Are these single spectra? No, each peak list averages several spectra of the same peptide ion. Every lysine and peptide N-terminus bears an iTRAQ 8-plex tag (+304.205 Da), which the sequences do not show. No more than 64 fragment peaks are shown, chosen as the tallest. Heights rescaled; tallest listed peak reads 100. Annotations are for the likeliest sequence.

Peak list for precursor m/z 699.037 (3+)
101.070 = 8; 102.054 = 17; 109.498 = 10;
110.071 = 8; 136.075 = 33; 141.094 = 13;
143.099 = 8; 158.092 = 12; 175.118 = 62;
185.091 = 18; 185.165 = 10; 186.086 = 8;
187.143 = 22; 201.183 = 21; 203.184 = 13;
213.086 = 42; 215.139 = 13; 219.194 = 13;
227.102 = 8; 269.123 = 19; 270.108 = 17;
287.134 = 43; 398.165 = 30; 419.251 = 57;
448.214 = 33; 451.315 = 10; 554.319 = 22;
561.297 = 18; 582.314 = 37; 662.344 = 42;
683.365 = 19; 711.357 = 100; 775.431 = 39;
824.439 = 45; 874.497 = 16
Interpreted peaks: 175.118 is y1+ +R, 448.214 is y4+ +GSE, 561.297 is y5+ +I, 662.344 is y6+ +T, 775.431 is y7+ +I, 874.497 is y8+ +V, 419.251 is b1+ +N, 582.314 is b2+ +Y, 711.357 is b3+ +E, 824.439 is b4+ +L, 158.092 is y1-NH3+, 287.134 is y2-NH3+, 554.319 is a2+, 683.365 is a3+, 185.091 is internal PD-CO, 186.086 is internal GQ, 187.143 is internal IT-CO, 213.086 is internal PD, 215.139 is internal IT, 270.108 is internal PDG, 398.165 is internal PDGQ, 101.070 is immonium Q, 102.054 is immonium E, 136.075 is immonium Y
Best match: NYELPDGQVITIGSER (0.99)
PTMs: only the fixed ones; Chemical formula: C84[13C]7H147N24[15N]O31; Explained intensity: 85%; Cleavages seen: 10 of 15

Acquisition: The biological material was derived from Arabidopsis thaliana. Peptide fragmentation: HCD.